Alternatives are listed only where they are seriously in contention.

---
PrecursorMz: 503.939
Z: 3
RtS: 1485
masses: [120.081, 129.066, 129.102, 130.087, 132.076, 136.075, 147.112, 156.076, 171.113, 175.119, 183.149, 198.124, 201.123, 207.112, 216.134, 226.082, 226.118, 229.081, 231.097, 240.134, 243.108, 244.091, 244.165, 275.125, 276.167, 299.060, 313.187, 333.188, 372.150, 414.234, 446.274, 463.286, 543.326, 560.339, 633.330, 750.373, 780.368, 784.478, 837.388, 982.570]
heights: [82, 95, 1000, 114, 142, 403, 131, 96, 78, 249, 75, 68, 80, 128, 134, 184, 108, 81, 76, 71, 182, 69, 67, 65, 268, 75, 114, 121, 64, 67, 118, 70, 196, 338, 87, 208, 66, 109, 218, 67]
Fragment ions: y1 (147.112), y4 (463.286), y5 (560.339), b7 (780.368), b8 (837.388), y1-H2O (129.102), y1-NH3 (130.087), y8-H2O²⁺ (414.234)
Peptide call: QRGPPEDGIPSKTK
Confidence: 90%
Modified residues: none
Bonds covered: 5 of 13
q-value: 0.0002
Observed mass: 1508.795 Da
Order not shown by the fragments: Q1-D7, S11-T13

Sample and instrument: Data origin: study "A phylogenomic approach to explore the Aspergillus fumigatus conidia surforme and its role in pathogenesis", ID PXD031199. Proteolysis was carried out with trypsin. These spectra were measured on Q Exactive HF.